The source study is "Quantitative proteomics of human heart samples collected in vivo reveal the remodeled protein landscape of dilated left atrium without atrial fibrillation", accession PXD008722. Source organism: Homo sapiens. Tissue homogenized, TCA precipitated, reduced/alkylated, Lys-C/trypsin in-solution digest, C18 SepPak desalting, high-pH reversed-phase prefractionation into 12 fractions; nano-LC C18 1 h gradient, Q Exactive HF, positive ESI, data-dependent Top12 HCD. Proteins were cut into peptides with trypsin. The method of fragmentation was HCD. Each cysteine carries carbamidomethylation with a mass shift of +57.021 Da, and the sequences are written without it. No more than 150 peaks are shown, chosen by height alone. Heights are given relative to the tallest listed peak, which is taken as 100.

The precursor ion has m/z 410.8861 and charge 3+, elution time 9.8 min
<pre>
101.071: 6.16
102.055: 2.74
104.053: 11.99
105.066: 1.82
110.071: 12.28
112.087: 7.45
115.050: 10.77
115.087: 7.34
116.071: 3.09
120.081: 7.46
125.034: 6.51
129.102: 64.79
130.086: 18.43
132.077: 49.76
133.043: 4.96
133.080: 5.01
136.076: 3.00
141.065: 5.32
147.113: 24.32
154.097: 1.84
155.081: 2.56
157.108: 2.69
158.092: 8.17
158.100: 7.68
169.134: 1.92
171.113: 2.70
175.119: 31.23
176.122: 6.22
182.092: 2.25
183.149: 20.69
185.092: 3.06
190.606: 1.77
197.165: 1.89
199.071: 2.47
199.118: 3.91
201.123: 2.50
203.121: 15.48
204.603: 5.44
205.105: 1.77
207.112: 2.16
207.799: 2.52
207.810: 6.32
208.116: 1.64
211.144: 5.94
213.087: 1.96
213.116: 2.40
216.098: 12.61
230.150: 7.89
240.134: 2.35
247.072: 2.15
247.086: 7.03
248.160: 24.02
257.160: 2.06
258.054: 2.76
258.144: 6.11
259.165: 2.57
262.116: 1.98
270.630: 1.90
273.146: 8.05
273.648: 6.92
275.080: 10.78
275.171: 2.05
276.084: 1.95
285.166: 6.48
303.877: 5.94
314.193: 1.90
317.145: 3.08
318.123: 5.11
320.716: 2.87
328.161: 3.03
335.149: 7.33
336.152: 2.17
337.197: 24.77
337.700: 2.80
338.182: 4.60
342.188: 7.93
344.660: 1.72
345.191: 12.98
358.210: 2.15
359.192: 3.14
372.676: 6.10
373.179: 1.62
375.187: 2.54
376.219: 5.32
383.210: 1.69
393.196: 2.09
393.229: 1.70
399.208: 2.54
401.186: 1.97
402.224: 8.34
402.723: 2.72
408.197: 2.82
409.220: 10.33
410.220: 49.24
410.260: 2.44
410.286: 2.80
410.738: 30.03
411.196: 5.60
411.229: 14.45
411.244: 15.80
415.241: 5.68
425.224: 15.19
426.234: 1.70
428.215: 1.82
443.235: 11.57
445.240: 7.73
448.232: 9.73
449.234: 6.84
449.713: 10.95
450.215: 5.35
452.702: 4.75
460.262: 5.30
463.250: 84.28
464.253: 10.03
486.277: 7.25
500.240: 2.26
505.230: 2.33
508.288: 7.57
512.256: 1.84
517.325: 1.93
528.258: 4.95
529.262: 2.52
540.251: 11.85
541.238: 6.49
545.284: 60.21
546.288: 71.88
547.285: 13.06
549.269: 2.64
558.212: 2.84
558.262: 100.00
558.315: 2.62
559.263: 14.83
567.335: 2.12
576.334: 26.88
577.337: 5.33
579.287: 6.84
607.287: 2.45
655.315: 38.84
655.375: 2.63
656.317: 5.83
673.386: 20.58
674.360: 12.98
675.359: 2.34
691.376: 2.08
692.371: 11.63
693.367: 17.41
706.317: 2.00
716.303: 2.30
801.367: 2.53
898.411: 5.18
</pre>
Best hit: RQGTDPISQTK [0.99]
Modified residues: none
Calculated monoisotopic mass: 1229.6364 Da
Mass error: +0.0 ppm
Matched intensity: 41%
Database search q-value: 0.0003
From protein: Kinesin light chain 4 (KLC4, Q9NSK0)
Organism: Homo sapiens
Observed mass: 1229.636 Da
Residues whose order the peaks leave open: R1-Q2
Fragment assignments:
558.262,b5
463.250,y4
129.102,y1-H2O
655.315,b6
576.334,y5
337.197,y6²⁺
147.113,y1
248.160,y2
673.386,y6
130.086,y1-NH3
425.224,b4-H2O
559.263,b5 iso1
540.251,b5-H2O
443.235,b4
464.253,y4 iso1
342.188,b3
230.150,y2-H2O
445.240,y4-H2O
112.087,immonium R-NH3
541.238,b5-NH3
285.166,b2
101.071,immonium Q
656.317,b6 iso1
415.241,a4
577.337,y5 iso1
376.219,y3
359.192,y3-NH3
116.071,y2-NH3²⁺
317.145,int SQT
328.161,b6²⁺
337.700,y6²⁺ iso1
655.375,y6-H2O
213.116,b4-H2O²⁺
358.210,y3-H2O
314.193,a3
270.630,b5-H2O²⁺
428.215,b8²⁺
426.234,int PISQ